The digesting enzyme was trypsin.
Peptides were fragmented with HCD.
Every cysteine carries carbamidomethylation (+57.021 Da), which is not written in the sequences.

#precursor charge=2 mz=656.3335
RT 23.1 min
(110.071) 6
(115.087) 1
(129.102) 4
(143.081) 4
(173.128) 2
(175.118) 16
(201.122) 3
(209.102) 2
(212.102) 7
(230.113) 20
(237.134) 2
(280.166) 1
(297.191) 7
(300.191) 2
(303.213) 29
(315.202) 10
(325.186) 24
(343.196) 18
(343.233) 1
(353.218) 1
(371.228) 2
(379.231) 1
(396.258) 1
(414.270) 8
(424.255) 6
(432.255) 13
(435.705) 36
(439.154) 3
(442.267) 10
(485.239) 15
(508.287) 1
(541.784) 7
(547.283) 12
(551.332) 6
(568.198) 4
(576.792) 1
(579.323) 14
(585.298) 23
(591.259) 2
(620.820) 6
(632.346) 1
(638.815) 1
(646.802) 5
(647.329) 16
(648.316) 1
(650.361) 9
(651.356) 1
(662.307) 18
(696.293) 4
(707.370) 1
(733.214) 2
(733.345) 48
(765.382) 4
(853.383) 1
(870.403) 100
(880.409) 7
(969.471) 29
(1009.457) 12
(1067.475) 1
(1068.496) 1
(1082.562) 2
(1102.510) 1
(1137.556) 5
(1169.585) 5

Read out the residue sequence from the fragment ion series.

Taking the precursor at m/z 656.3335 with its charge of 2+, we get a neutral mass of 1310.652 Da.

For the y series, read from the C-terminus and start from water plus a proton (19.018):
y1 175.118: +156.100 = R
y2 303.213: +128.095 = K
y3 432.255: +129.042 = E
y4 547.283: +115.028 = D
y5 662.307: +115.024 = D
y6 733.345: +71.038 = A
y7 870.403: +137.058 = H
y8 969.471: +99.068 = V
y9 1082.562: +113.091 = L/I
y10 1169.585: +87.023 = S
Step from the final y ion to the whole peptide (MH+): 142.07 = a mass that would fit A + A

From the N-terminus, the b series, with one proton (1.007) as its origin:
b2 143.081: +142.074 = a mass that would fit A + A
b3 230.113: +87.032 = S
b4 343.196: +113.083 = L/I
b5 442.267: +99.071 = V
b6 579.323: +137.056 = H
b7 650.361: +71.038 = A
b8 765.382: +115.021 = D
b9 880.409: +115.027 = D
b10 1009.457: +129.048 = E
b11 1137.556: +128.099 = K
Remaining mass between the last b ion and MH+ - H2O: 156.09 = R

What the steps support is {142.074}SLVHADDEKR; they leave the rest open. I and L are not distinguished.

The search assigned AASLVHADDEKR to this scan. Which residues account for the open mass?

142.074 Da is AA, whose residues add up to 142.074.
Peptide mass: 1310.658 Da (calculated).

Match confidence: 99%
Fragment matches: 175.118: y_1, 303.213: y_2, 432.255: y_3, 547.283: y_4, 662.307: y_5, 733.345: y_6, 870.403: y_7, 435.705: y_7++, 969.471: y_8, 485.239: y_8++, 1082.562: y_9, 541.784: y_9++, 1169.585: y_10, 585.298: y_10++, 620.820: y_11++, 143.081: b_2, 230.113: b_3, 343.196: b_4, 442.267: b_5, 579.323: b_6, 650.361: b_7, 765.382: b_8, 880.409: b_9, 1009.457: b_10, 1137.556: b_11, 853.383: y_7-NH3, 212.102: b_3-H2O, 325.186: b_4-H2O, 424.255: b_5-H2O, 632.346: b_7-H2O, 115.087: a_2, 315.202: a_4, 414.270: a_5, 551.332: a_6, 647.329: parent-H2O++, 173.128: SL-CO internal, 201.122: SL internal, 209.102: HA internal, 237.134: VH internal, 300.191: SLV internal, 371.228: ASLV internal, 439.154: HADD internal, 110.071: imm. H